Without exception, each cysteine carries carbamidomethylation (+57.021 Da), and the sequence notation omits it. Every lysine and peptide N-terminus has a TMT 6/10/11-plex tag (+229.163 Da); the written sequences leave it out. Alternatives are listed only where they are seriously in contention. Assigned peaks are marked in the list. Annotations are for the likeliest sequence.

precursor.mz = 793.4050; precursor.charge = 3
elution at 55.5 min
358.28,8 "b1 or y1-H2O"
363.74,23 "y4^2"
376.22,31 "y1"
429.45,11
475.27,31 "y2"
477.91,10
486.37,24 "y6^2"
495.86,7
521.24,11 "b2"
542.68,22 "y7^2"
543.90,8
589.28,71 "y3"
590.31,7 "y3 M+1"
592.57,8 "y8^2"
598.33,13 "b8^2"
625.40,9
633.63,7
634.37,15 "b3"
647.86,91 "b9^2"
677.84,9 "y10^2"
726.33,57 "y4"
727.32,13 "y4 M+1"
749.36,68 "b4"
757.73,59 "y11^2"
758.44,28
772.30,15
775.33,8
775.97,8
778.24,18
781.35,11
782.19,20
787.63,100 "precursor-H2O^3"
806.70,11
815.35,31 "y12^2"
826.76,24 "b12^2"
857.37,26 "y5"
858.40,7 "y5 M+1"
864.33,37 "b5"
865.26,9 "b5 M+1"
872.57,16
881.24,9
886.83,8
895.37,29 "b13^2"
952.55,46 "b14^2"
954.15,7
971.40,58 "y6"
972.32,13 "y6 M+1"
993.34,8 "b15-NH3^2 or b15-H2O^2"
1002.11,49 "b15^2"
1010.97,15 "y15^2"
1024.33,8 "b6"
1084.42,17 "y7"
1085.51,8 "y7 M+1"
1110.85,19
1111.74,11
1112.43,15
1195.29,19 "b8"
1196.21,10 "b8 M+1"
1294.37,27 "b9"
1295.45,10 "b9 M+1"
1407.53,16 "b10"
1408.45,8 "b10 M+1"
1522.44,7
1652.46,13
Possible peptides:
* QYLDDCGNVINMHNVK (high, 99%)
Elemental formula: C96[13C]8H166N26[15N]2O31S2 | Precursor error: +0.3 ppm | Share of listed intensity explained: 81%

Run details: The sample was taken from Mus musculus. Proteolytic enzyme: trypsin. The peptide ions were fragmented by CID. Fragments were measured at unit resolution, so match them within 0.5 m/z.